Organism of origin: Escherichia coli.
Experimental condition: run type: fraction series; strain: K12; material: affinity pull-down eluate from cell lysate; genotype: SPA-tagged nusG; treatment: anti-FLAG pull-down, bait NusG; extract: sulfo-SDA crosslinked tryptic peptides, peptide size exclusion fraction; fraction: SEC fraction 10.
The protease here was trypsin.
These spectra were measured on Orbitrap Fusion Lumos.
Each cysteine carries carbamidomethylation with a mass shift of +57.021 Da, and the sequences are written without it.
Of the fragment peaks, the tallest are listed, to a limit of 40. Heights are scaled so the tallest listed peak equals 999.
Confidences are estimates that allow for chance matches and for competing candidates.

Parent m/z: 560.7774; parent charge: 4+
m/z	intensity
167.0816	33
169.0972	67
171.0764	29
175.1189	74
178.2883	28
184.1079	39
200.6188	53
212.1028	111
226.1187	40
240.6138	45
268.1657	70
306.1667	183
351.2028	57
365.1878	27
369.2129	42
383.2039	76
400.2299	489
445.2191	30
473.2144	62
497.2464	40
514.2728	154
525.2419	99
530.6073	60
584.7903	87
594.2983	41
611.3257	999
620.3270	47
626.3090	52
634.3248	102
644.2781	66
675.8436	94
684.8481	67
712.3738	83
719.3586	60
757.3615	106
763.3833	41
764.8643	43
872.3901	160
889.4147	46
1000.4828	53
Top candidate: ATYHGNIDKPAVTCTPNPQR, almost certain
Calculated mass: 2239.0804 Da
Precursor mass error: +0.0 ppm
Observed mass: 2239.080 Da
Residues whose order the peaks leave open: A1-H4, G5-N6, P10-A11, P18-Q19
Peaks accounted for: 175.1189 y1; 400.2299 y3; 200.6188 y3^2; 514.2728 y4; 611.3257 y5; 306.1667 y5^2; 712.3738 y6; 473.2144 b4; 644.2781 b6; 757.3615 b7; 872.3901 b8; 1000.4828 b9; 584.7903 b11^2; 634.3248 b12^2; 684.8481 b13^2; 764.8643 b14^2; 383.2039 y3-NH3; 497.2464 y4-NH3; 594.2983 y5-NH3; 675.8436 b13-H2O^2; 445.2191 a4; 169.0972 internal-PA; 184.1079 internal-PN-CO; 212.1028 internal-PN; 226.1187 internal-PQ; 268.1657 internal-PAV; 369.2129 internal-PAVT